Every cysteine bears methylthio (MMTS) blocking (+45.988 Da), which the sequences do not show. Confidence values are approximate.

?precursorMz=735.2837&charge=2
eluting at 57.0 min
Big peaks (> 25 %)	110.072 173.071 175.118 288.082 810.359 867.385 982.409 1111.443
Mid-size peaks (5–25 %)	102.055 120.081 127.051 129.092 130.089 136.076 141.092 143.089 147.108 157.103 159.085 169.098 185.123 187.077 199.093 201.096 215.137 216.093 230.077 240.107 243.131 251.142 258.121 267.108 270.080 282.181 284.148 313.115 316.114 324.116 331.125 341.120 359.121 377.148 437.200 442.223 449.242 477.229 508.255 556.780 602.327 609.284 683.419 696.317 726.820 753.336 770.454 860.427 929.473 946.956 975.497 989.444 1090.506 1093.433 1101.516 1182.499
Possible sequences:
1) GDDAEDGGGSTALCR 0.99
PTMs: only the fixed ones
Chemical formula: C54H88N18O26S2
Mass error: -2.0 ppm
Cleavages seen: 11 of 14
From protein: VWFD domain-containing protein (LOC429249, A0A8V0X6K1)
Species: Gallus gallus
Residues whose order the peaks leave open: G1-D3, T11-A12
Matched peaks: Imm-E at 102.055 | y1 at 175.118 | int. DGG at 230.077 | b3 at 288.082 | int. DAE at 316.114 | y2 at 324.116 | a4 at 331.125 | b4 at 359.121 | y3 at 437.200 | y5 at 609.284 | y6 at 696.317 | y7 at 753.336 | y8 at 810.359 | y9 at 867.385 | y10 at 982.409 | y11-18 at 1093.433 | y11 at 1111.443 | y12 at 1182.499

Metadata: Sample: Gallus gallus. The proteins were cleaved with trypsin. Data acquired on Q Exactive.